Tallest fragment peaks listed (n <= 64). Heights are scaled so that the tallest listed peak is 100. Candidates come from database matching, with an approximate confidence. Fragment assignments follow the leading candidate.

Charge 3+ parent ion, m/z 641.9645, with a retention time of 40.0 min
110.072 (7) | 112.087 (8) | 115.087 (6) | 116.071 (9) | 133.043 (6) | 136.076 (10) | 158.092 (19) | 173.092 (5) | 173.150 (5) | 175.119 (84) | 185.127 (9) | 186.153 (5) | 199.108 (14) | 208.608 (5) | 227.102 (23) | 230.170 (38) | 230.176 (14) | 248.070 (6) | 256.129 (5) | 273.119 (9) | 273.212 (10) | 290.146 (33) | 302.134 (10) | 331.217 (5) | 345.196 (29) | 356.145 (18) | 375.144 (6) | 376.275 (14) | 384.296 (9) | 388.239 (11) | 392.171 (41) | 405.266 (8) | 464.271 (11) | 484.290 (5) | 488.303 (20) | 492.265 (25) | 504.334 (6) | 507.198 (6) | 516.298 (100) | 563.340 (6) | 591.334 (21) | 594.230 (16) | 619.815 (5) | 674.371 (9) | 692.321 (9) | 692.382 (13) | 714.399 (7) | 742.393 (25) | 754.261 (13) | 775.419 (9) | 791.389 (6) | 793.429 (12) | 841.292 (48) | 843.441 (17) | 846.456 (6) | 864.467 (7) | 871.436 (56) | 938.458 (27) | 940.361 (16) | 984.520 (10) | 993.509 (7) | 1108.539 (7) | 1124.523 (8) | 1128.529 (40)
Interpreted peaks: y1 175.119; y3 392.171; y4 507.198; y5 594.230; y6 754.261; y7 841.292; y8 940.361; b1 331.217; b2 388.239; b3 516.298; b5 742.393; b6 871.436; b7 984.520; y1-17 158.092; y3-17 375.144; a3 488.303; a5 714.399; a6 843.441; PE-28 internal 199.108; PE internal 227.102; SC(cam) internal 248.070; PEE internal 356.145; R-17 immonium 112.087; C(cam) immonium 133.043; whole tag 230.170
Leading candidate: (tmt)-TGQPEELVSC(cam)SDC(cam)GR (confidence 99%)
Molecular formula: C73[13C]4H127N22[15N]O30S2
Theoretical neutral mass: 1922.8665 Da
Cleavages seen: 12 of 14
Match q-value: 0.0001
Protein match: Zinc finger protein ubi-d4 (DPF2, Q92785)
Residues whose order the peaks leave open: P4-E5, C13-G14
Likely co-fragmented peptide: (tmt)-DFVTTAEDR (2+, m/z 641.83): y2 290.146; b2 492.265; b3 591.334; y6 692.321; b4 692.382; y7 791.389; b5 793.429; b6 864.467; y8 938.458; b7 993.509; b8 1108.539

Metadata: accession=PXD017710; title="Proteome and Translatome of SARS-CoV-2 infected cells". In terms of species, the sample is from Homo sapiens. Sample conditions: run type: fraction series; material: cells; fraction: 1. Enzyme used for proteolysis: trypsin. For these measurements the instrument was Q Exactive HF and fragmentation was done by HCD.